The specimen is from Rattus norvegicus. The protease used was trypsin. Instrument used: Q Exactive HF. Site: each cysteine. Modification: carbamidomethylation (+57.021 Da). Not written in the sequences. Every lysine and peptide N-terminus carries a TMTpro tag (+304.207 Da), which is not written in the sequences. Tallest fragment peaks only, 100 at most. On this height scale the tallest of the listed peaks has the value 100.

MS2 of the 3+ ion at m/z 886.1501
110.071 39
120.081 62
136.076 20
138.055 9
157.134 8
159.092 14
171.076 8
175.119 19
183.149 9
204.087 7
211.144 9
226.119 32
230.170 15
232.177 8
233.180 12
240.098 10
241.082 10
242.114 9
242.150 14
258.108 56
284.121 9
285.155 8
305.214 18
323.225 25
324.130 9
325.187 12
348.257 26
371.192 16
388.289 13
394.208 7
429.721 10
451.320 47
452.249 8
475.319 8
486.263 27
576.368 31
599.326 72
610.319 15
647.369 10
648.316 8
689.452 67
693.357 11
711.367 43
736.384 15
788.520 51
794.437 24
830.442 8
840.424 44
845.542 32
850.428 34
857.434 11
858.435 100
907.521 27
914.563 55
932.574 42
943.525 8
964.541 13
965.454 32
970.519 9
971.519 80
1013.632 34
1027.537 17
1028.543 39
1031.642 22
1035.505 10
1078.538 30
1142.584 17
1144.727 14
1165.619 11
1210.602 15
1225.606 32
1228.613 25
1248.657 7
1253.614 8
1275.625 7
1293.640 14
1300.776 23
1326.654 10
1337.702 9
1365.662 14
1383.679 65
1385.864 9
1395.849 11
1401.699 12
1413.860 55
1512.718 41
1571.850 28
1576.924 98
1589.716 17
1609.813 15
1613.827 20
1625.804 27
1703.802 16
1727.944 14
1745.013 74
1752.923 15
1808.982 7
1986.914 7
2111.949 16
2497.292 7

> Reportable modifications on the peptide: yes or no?
Modifications to report: none.

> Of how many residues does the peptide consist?
22 amino acid residues.

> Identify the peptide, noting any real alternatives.
GLTIVGSVLEGTFLDNHPQAQR
How sure: confident, 99%
Other candidates: none

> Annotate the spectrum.
y1 (175.119) | y5 (599.326) | y6 (736.384) | y7 (850.428) | y8 (965.454) | y9 (1078.538) | y10 (1225.606) | y11 (1326.654) | y12 (1383.679) | y13 (1512.718) | y14 (1625.804) | b2 (475.319) | b3 (576.368) | b4 (689.452) | b5 (788.520) | b6 (845.542) | b7 (932.574) | b8 (1031.642) | b9 (1144.727) | y12-H2O (1365.662) | b7-H2O (914.563) | b8-H2O (1013.632) | imm(H) (110.071) | imm(F) (120.081) | whole tag (305.214)

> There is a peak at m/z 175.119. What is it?
That peak, m/z 175.119, is y1: the last residue (R), charge 1+.

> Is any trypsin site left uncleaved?
Count: 0.

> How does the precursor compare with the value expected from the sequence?
With a calculated m/z of 886.1508, the error comes to -0.8 ppm.

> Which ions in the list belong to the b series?
b2, b3, b4, b5, b6, b7, b8 and b9.